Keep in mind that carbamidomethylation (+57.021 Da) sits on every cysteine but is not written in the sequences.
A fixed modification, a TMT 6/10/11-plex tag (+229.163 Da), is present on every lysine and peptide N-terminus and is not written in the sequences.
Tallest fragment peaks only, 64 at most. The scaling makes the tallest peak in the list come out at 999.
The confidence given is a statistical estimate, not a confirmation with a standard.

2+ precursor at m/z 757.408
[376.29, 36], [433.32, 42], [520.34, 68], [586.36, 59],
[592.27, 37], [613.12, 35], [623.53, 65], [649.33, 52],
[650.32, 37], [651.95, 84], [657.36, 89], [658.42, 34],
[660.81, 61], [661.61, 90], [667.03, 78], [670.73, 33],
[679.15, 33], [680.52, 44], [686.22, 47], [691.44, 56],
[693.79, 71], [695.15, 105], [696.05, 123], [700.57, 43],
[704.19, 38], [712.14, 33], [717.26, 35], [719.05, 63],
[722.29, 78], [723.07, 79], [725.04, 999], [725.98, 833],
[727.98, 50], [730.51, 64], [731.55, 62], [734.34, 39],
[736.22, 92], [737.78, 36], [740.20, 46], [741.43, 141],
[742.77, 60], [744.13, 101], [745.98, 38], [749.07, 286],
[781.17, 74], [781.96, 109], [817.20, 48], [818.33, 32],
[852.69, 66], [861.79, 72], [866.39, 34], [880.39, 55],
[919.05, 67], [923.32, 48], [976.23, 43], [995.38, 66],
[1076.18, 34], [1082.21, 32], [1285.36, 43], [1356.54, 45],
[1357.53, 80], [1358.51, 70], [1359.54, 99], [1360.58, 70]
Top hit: SFQCIESGK, probability 90%
Formula: C60[13C]8H110N14[15N]2O20S
Bonds covered: 5 of 8
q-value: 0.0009
Measured neutral mass: 1512.801 Da
Residues whose order the peaks leave open: S1-Q3, C4-I5
Matched peaks: y_1 (376.29), y_2 (433.32), y_3 (520.34), b_3 (592.27), y_4 (649.33), b_4-H2O (734.34)

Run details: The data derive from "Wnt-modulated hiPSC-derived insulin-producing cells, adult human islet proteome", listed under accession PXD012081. The material is from Homo sapiens. The sample: run type: fraction series; material: hiPSC-derived pancreatic endocrine cells and adult pancreatic islets (mixed in TMT pool); extract: basic pH reversed-phase peptide fraction. Enzyme used for proteolysis: trypsin. Precursors were fragmented using CID; instrument: Orbitrap Fusion. Low-resolution MS/MS; allow 0.5 m/z on fragment masses.